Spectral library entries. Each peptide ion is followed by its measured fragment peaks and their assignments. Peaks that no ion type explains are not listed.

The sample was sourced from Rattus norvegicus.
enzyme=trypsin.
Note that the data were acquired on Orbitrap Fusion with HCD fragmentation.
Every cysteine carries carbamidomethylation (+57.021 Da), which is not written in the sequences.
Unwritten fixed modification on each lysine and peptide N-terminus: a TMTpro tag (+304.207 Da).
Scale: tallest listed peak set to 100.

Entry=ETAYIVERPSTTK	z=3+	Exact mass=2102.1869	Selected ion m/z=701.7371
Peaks
• 136.076 → 28 [immonium Y]
• 305.214 → 47 [cleaved tag]
• 406.262 → 24 [a1]
• 434.257 → 86 [b1]
• 451.320 → 53 [y1]
• 497.304 → 16 [y6++]
• 535.304 → 35 [b2]
• 552.368 → 23 [y2]
• 606.342 → 67 [b3]
• 653.415 → 19 [y3]
• 741.410 → 20 [a4]
• 769.405 → 100 [b4]
• 835.474 → 13 [y12++]
• 837.501 → 53 [y5]
• 882.488 → 44 [b5]
• 981.560 → 14 [b6]
//
Chance of being right: 99%

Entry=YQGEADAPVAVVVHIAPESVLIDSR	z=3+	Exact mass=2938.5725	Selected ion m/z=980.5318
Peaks
• 158.092 → 5 [y1-NH3]
• 169.133 → 25 [int. PV-CO]
• 175.119 → 9 [y1]
• 187.071 → 6 [int. GE]
• 197.128 → 27 [int. PV]
• 223.155 → 12 [int. HI-CO]
• 237.135 → 12 [int. VH]
• 245.124 → 5 [y2-NH3]
• 251.150 → 9 [int. HI]
• 262.151 → 84 [y2]
• 268.165 → 38 [int. APV]
• 336.203 → 6 [int. VVH]
• 350.218 → 6 [int. VHI]
• 367.234 → 9 [int. PVAV]
• 440.283 → 6 [a1]
• 468.278 → 26 [b1]
• 596.336 → 25 [b2]
• 653.358 → 10 [b3]
• 782.401 → 19 [b4]
• 789.446 → 13 [y7]
• 853.438 → 10 [b5]
• 968.464 → 49 [b6]
• 1015.542 → 32 [y9]
• 1021.491 → 6 [b7-H2O]
• 1039.501 → 100 [b7]
• 1086.578 → 40 [y10]
• 1199.663 → 20 [y11]
• 1235.623 → 6 [b9]
• 1306.658 → 9 [b10]
• 1336.721 → 16 [y12]
• 1405.726 → 5 [b11]
• 1435.790 → 8 [y13]
//
Chance of being right: 99%

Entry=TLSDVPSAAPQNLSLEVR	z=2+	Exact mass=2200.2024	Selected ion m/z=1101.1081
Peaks
• 175.119 → 14 [y1]
• 226.119 → 7 [int. PQ]
• 274.187 → 24 [y2]
• 305.214 → 6 [cleaved tag]
• 340.161 → 10 [int. PQN]
• 378.267 → 6 [a1]
• 406.262 → 27 [b1]
• 453.246 → 7 [int. PQNL]
• 491.351 → 3 [a2]
• 516.313 → 4 [y4]
• 519.346 → 13 [b2]
• 603.345 → 6 [y5]
• 606.378 → 9 [b3]
• 703.396 → 7 [b4-H2O]
• 721.405 → 100 [b4]
• 792.478 → 7 [a5]
• 820.474 → 29 [b5]
• 1004.556 → 3 [b7]
• 1055.584 → 19 [y9]
• 1126.624 → 7 [y10]
• 1146.631 → 8 [b9]
• 1197.657 → 5 [y11]
• 1284.689 → 6 [y12]
• 1363.733 → 4 [y13-H2O]
• 1381.742 → 45 [y13]
• 1480.810 → 32 [y14]
• 1682.866 → 5 [y16]
• 1795.954 → 3 [y17]
//
Chance of being right: 99%

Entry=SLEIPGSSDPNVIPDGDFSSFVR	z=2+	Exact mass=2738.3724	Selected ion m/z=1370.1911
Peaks
• 120.081 → 7 [immonium F]
• 175.119 → 10 [y1]
• 212.103 → 3 [int. PN]
• 235.108 → 2 [int. FS]
• 305.214 → 5 [cleaved tag]
• 311.171 → 3 [int. PNV]
• 364.251 → 3 [a1]
• 385.135 → 4 [int. PDGD]
• 392.246 → 30 [b1]
• 421.256 → 2 [y3]
• 444.172 → 11 [int. PGSSD]
• 477.336 → 6 [a2]
• 487.320 → 7 [b2-H2O]
• 505.330 → 21 [b2]
• 508.287 → 2 [y4]
• 595.319 → 2 [y5]
• 606.378 → 16 [a3]
• 616.362 → 2 [b3-H2O]
• 634.373 → 100 [b3]
• 719.462 → 14 [a4]
• 724.372 → 2 [y6-H2O]
• 742.388 → 46 [y6]
• 747.457 → 31 [b4]
• 896.423 → 2 [y8-H2O]
• 914.436 → 46 [y8]
• 1126.516 → 18 [y10]
• 1190.621 → 5 [b9]
• 1239.600 → 4 [y11]
• 1531.750 → 3 [y14-H2O]
• 1532.731 → 2 [y14-NH3]
• 1549.762 → 32 [y14]
• 1992.926 → 4 [y19]
//
Chance of being right: 99%

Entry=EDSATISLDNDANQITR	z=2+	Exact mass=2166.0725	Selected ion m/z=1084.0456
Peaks
• 175.119 → 13 [y1]
• 305.215 → 5 [cleaved tag]
• 314.146 → 6 [int. ANQ]
• 406.262 → 8 [a1]
• 434.257 → 23 [b1]
• 549.284 → 40 [b2]
• 636.315 → 18 [b3]
• 679.358 → 9 [a4]
• 702.389 → 100 [y6]
• 707.353 → 18 [b4]
• 790.389 → 18 [b5-H2O]
• 808.401 → 17 [b5]
• 817.418 → 5 [y7]
• 903.470 → 8 [b6-H2O]
• 904.476 → 9 [b6-H2O iso1]
• 921.484 → 10 [b6]
• 931.460 → 40 [y8]
• 932.462 → 45 [y8 iso1]
• 1246.602 → 13 [y11]
• 1359.683 → 6 [y12]
• 1618.799 → 7 [y15]
//
Chance of being right: 99%

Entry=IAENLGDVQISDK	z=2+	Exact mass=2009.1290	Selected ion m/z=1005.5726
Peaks
• 228.134 → 6 [int. NL]
• 305.214 → 69 [cleaved tag]
• 390.303 → 70 [a1]
• 400.182 → 7 [int. NLGD]
• 418.298 → 100 [b1]
• 451.320 → 100 [y1]
• 489.336 → 45 [b2]
• 566.347 → 22 [y2]
• 590.383 → 6 [a3]
• 618.378 → 28 [b3]
• 653.379 → 53 [y3]
• 704.426 → 7 [a4]
• 732.421 → 45 [b4]
• 766.463 → 19 [y4]
• 817.509 → 6 [a5]
• 818.512 → 6 [a5 iso1]
• 845.505 → 17 [b5]
• 894.519 → 8 [y5]
• 902.526 → 8 [b6]
• 993.590 → 13 [y6]
• 1017.554 → 38 [b7]
• 1018.556 → 39 [b7 iso1]
• 1116.615 → 7 [b8]
• 1165.635 → 5 [y8]
• 1244.678 → 7 [b9]
//
Chance of being right: 99%